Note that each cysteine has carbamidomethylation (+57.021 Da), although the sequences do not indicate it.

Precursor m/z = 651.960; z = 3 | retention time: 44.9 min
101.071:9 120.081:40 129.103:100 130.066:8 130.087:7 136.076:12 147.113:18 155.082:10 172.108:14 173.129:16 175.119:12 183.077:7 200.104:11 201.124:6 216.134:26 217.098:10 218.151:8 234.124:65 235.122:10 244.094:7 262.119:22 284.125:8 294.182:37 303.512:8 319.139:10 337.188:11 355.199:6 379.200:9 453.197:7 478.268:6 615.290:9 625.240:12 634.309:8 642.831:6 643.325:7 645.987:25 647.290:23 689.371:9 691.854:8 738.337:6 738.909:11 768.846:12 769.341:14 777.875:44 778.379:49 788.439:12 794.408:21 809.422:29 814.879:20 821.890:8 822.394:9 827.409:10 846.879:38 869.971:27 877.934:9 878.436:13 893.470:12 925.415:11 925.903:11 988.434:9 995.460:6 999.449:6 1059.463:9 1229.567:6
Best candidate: NFGVNEPHASYLGDM[Oxidation]MR
Confidence in the match: low
Next best: NFGVNEPHASYLGDMM[Oxidation]R (low)
Localization is not certain.
Measured neutral mass: 1952.858 Da
Marked peaks (best match): 120.081 (Imm-F) | 136.076 (Imm-Y) | 175.119 (y1) | 234.124 (a2) | 262.119 (b2) | 319.139 (b3) | 453.197 (y3) | 615.290 (y11-CH4SO^2) | 625.240 (y5) | 647.290 (y11^2) | 738.337 (y6) | 768.846 (y13^2) | 769.341 (y13^2 iso1) | 814.879 (y15-CH4SO^2) | 846.879 (y15^2) | 988.434 (y8) | 995.460 (y9-CH4SO) | 1059.463 (y9)

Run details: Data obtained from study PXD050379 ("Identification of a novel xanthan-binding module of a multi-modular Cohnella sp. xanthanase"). The sample was prepared from Cohnella sp. The sample: strain: 56 VKM B-36720; genome: JAZDQE000000000; material: culture supernatant (secretome); extract: in-gel tryptic digest. Cleaved with trypsin. Fragment spectra were generated by HCD and measured on Q Exactive HF.